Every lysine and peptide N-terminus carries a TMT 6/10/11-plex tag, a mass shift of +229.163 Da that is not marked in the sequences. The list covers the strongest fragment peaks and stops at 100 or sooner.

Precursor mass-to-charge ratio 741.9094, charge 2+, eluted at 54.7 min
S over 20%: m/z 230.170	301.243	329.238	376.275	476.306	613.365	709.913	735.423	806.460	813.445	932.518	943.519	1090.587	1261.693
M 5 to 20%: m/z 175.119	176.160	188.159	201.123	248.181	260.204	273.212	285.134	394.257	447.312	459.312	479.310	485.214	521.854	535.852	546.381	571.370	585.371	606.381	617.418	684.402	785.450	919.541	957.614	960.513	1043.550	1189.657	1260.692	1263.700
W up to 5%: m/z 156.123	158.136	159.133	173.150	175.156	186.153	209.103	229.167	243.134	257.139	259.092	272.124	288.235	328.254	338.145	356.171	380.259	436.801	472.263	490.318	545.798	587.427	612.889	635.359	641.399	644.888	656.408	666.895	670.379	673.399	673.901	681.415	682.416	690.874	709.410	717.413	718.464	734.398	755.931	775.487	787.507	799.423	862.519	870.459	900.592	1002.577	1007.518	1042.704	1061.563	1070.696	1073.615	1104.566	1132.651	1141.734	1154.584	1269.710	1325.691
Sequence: VFHAEFM(ox)K
Match confidence: 99%
Calculated monoisotopic mass: 1481.8107 Da | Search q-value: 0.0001 | Protein: alanine transaminase (Alat, Q9VYD9) | Location: 565-572 | Taxon: Drosophila melanogaster | Residues whose order the peaks leave open: none
Peaks accounted for: 376.28: y1; 670.38: y3; 799.42: y4; 870.46: y5; 1007.52: y6; 1154.58: y7; 329.24: b1; 476.31: b2; 613.37: b3; 684.40: b4; 813.45: b5; 960.51: b6; 459.31: y2-CH4SO; 606.38: y3-CH4SO; 735.42: y4-CH4SO; 806.46: y5-CH4SO; 943.52: y6-CH4SO; 1090.59: y7-CH4SO; 1043.55: b7-CH4SO; 301.24: a1; 585.37: a3; 656.41: a4; 785.45: a5; 932.52: a6; 709.91: p-CH4SO++; 338.15: internal HAE; 356.17: internal FHA; 485.21: internal FHAE; 230.17: cleaved tag

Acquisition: Sample: Drosophila melanogaster. Sample details: run type: fraction series; strain: w1118; material: thorax (skeletal muscle), male; mixed conditions: age 1 week and 8 weeks; fraction: 6. Proteins were digested with trypsin. MS2 spectra: HCD, acquired on Orbitrap Fusion.